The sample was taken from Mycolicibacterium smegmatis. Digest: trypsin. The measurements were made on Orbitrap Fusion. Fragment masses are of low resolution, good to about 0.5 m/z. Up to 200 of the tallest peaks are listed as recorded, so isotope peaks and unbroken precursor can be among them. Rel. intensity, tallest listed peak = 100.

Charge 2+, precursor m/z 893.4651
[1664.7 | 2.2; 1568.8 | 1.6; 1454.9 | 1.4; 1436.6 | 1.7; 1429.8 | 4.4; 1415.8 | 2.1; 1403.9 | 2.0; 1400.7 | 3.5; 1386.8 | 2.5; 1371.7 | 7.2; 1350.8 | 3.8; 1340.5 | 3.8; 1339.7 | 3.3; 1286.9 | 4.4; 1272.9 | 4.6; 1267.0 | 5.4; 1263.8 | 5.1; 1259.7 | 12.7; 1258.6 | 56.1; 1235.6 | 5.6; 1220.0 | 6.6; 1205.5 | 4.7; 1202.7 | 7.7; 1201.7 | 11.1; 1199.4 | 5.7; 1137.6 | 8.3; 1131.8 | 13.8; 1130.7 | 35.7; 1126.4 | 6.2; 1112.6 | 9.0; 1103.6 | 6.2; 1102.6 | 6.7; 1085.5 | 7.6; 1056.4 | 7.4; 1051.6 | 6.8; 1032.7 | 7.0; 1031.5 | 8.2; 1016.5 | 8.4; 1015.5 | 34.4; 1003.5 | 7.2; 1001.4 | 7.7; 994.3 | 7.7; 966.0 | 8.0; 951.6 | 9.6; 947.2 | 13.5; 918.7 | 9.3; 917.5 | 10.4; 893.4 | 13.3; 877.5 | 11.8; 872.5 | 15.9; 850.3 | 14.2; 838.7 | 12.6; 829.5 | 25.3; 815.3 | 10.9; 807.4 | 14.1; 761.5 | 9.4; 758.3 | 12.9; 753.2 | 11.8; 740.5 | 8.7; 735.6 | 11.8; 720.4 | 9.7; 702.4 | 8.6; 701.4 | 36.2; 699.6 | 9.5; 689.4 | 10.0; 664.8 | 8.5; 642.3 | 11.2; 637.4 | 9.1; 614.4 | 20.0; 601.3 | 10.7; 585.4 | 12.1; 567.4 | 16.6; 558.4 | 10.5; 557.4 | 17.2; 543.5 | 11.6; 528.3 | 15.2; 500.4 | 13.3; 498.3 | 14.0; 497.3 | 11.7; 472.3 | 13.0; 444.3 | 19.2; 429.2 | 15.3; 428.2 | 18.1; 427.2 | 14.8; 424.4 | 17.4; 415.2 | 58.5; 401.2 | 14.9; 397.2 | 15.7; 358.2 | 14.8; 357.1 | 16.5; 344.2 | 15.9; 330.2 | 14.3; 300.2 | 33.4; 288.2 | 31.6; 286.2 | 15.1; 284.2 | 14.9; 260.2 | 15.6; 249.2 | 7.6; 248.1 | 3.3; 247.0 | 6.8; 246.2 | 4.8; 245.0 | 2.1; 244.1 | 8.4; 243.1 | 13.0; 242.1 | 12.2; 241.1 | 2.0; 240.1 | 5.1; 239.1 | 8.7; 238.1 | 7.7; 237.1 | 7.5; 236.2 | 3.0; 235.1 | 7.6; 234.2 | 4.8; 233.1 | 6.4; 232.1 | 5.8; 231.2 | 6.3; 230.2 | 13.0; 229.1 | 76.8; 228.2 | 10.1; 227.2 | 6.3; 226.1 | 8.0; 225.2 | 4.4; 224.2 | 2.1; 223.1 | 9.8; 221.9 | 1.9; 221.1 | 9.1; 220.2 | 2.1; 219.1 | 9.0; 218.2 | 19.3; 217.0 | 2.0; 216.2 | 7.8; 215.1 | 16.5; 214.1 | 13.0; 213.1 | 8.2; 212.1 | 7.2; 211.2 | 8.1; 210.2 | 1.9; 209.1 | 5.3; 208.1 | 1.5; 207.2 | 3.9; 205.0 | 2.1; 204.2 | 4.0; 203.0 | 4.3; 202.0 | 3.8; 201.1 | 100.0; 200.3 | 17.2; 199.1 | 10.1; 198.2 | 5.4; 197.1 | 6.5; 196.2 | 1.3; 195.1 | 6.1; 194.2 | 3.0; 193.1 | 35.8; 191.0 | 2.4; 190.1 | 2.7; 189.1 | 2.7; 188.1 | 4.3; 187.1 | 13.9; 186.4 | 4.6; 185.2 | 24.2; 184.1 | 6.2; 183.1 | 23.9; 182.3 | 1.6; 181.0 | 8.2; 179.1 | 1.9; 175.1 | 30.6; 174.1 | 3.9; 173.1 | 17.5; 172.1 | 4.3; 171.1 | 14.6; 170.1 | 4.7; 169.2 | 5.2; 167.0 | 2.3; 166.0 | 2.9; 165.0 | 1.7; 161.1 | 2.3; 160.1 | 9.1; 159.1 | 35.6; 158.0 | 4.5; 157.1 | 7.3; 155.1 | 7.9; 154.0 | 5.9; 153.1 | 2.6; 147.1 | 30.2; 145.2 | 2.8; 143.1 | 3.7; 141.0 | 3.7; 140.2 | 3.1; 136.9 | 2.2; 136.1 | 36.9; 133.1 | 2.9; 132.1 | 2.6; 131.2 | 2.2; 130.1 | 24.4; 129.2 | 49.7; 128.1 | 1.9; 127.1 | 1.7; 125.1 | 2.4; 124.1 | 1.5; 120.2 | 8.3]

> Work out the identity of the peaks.
201.1 -> a2; 229.1 -> b2; 415.2 -> b4; 1258.6 -> y13; 129.2 -> y1-H2O; 701.4 -> y7; 1130.7 -> y11; 1015.5 -> y10; 300.2 -> b3; 147.1 -> y1; 829.5 -> y8; 614.4 -> y6; 444.3 -> y4; 557.4 -> y5; 397.2 -> b4-H2O; 260.2 -> y2; 528.3 -> b5; 427.2 -> y4-NH3; 1131.8 -> y11 M+1; 243.1 -> y2-NH3; 1259.7 -> y13 M+1; 242.1 -> y2-H2O; 585.4 -> b6; 753.2 -> b8-H2O; 1201.7 -> y12; 1112.6 -> y11-H2O; 702.4 -> y7 M+1; 1016.5 -> y10 M+1; 1202.7 -> y12 M+1; 1085.5 -> b11; 1371.7 -> y14

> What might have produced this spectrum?
DLADLGADGEQSGLALIK [very high]

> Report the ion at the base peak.
Ion a2 is the peak at m/z 201.1: the first 2 residues (DL), charge 1+, minus CO.